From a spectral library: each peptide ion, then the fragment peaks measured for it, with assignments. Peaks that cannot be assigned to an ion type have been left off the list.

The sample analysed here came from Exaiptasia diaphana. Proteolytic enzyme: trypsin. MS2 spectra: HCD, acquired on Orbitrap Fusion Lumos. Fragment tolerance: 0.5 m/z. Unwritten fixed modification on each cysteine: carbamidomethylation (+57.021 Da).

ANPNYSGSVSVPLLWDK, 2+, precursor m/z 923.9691
129.20	21	y1-H2O
136.17	18	Imm-Y
147.18	16	y1
159.15	13	Imm-W
169.18	9	b2-NH3
186.15	15	b2
245.20	8	y2-NH3
262.23	18	y2
380.18	11	b4-NH3
448.34	32	y3
449.30	8	y3+i
543.30	12	b5-NH3 or y4-H2O
560.28	9	b5
561.35	25	y4
562.36	9	y4+i
687.43	10	b7-NH3
771.51	100	y6
772.53	47	y6+i
831.72	16	y15(2+)
870.55	12	y7
873.41	8	b9-NH3
957.60	31	y8
958.62	17	y8+i
1056.68	12	y9
1057.66	9	y9+i
1143.74	10	y10
1144.68	8	y10+i
1200.72	23	y11
1201.72	17	y11+i
1287.73	27	y12
1288.76	21	y12+i
1450.77	8	y13
1451.83	8	y13+i
Certainty: 99%